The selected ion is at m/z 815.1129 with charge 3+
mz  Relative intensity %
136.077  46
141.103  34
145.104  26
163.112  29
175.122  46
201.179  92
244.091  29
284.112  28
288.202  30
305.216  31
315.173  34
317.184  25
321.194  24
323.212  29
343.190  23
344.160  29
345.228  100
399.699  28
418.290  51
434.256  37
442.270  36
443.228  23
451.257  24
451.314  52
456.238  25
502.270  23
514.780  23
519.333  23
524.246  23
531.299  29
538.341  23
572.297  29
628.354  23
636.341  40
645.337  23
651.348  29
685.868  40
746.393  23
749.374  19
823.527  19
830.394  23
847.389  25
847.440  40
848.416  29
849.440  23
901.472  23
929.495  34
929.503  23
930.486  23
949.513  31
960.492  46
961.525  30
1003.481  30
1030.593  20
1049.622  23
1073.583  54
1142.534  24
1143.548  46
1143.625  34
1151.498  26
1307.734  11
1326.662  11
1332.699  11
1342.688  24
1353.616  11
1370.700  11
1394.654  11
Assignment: [iTRAQ8plex]-HSETGIVDQVLLTTNADGLR - 99%
Modifications: an iTRAQ 8-plex tag on the N-terminus
Formula: C97[13C]7H175N30[15N]O36
Monoisotopic mass: 2442.3021 Da
Error: +6.0 ppm
Intensity explained: 36%
Bond coverage: 14 of 19
Protein's organism: Arachis hypogaea
Neutral mass: 2442.317 Da
Identified fragments:
* 175.12 = y1
* 288.20 = y2
* 305.22 = tag ion
* 345.23 = y3
* 399.70 = b5-H2O²⁺
* 442.27 = b1
* 443.23 = y4-NH3
* 514.78 = b7²⁺
* 531.30 = y5
* 572.30 = b8²⁺
* 636.34 = b9²⁺
* 645.34 = y6
* 685.87 = b10²⁺
* 746.39 = y7
* 830.39 = y8-NH3
* 847.44 = y8
* 929.50 = b6
* 949.51 = y18-NH3²⁺
* 960.49 = y9
* 1073.58 = y10
* 1370.70 = b10

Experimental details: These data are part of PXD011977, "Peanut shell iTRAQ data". Biological source: Arachis hypogaea. The sample: run type: fraction series; material: shell; extract: high-pH reversed-phase peptide fraction; itraq channels: mixed treatment conditions. The protease here was trypsin. The data come from TripleTOF 5600.